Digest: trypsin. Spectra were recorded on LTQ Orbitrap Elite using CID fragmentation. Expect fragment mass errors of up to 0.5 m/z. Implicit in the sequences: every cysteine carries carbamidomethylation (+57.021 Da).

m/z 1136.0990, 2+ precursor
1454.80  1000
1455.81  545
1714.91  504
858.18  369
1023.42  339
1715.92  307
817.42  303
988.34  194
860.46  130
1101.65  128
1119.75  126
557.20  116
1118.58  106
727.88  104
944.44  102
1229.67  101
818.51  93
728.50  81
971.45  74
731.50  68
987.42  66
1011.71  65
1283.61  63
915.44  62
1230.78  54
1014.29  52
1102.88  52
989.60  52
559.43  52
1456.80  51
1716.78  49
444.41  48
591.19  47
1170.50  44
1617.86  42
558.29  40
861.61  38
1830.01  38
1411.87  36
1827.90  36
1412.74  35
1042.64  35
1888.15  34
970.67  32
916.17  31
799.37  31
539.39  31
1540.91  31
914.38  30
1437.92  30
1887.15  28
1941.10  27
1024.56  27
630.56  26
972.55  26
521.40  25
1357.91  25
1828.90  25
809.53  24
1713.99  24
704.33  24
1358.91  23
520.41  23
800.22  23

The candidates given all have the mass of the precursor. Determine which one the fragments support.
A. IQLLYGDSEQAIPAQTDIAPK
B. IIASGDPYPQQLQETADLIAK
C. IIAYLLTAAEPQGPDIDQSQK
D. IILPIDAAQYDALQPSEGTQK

B
Looking at matched b and y ions, we get 0 for A, 31 for B, 4 for C and 3 for D.

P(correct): 99%
Interpreted peaks: y4 at 444.41; b6-H2O at 539.39; b6 at 557.20; b6 isotope at 558.29; y5 at 559.43; y13++ at 727.88; y7 at 731.50; b8-H2O at 799.37; y14++ at 809.53; b8 at 817.42; b8 isotope at 818.51; y15++ at 858.18; y8 at 860.46; y8 isotope at 861.61; b9 at 914.38; y16++ at 915.44; y17++ at 944.44; y9-NH3 at 971.45; y9-NH3 isotope at 972.55; y18++ at 987.42; y9 at 988.34; y19++ at 1023.42; b10 at 1042.64; y10 at 1101.65; b11 at 1170.50; y11 at 1229.67; y11 isotope at 1230.78; b12 at 1283.61; b13 at 1411.87; b13 isotope at 1412.74; y13 at 1454.80; y13 isotope at 1455.81; b14 at 1540.91; y14 at 1617.86; y15 at 1714.91; y15 isotope at 1715.92; b17 at 1827.90; b17 isotope at 1828.90; y16 at 1830.01; b18 at 1941.10